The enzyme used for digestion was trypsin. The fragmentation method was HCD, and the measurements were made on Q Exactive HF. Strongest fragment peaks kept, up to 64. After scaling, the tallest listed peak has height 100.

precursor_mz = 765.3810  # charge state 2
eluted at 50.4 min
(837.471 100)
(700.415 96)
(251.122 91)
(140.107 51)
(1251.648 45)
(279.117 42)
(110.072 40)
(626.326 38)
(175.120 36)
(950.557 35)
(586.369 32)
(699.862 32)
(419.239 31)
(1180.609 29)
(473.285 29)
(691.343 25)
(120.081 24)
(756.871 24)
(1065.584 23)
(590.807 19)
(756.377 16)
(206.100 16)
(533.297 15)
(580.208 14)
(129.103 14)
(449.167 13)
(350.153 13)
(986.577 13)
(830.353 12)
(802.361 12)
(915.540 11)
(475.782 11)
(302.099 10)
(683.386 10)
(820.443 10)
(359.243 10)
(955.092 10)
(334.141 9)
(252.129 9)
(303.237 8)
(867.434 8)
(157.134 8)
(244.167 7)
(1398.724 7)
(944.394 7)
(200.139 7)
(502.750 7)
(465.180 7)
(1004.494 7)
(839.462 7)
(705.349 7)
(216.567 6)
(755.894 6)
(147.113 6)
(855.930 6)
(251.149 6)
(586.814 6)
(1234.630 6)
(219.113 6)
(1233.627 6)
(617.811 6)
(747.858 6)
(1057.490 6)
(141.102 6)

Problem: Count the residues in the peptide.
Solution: A total of 12 residues.

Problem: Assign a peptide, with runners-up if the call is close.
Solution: {"MFADDLHNLNK[+56.0262]R": "probable, 90%"}

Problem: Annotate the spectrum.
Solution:
* 837.471 = y6
* 700.415 = y5
* 251.122 = a2
* 1251.648 = y10
* 279.117 = b2
* 110.072 = imm(H)
* 626.326 = y10^2+
* 175.120 = y1
* 950.557 = y7
* 586.369 = y4
* 699.862 = y11^2+
* 419.239 = y6^2+
* 1180.609 = y9
* 473.285 = y3
* 691.343 = y11-NH3^2+
* 120.081 = imm(F)
* 756.871 = prec-NH3^2+
* 1065.584 = y8
* 590.807 = y9^2+
* 756.377 = prec-H2O^2+
* 533.297 = y8^2+
* 580.208 = b5
* 449.167 = internal-FADD
* 350.153 = b3
* 830.353 = b7
* 802.361 = a7
* 475.782 = y7^2+
* 302.099 = internal-ADD
* 683.386 = y5-NH3
* 820.443 = y6-NH3
* 359.243 = y2
* 334.141 = internal-FAD
* 1398.724 = y11
* 944.394 = b8
* 465.180 = b4
* 251.149 = internal-LH
* 1234.630 = y10-NH3
* 219.113 = internal-FA
* 1233.627 = y10-H2O
* 617.811 = y10-NH3^2+
* 1057.490 = b9

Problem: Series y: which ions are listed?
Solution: y1, y2, y3, y4, y5, y6, y7, y8, y9, y10 and y11.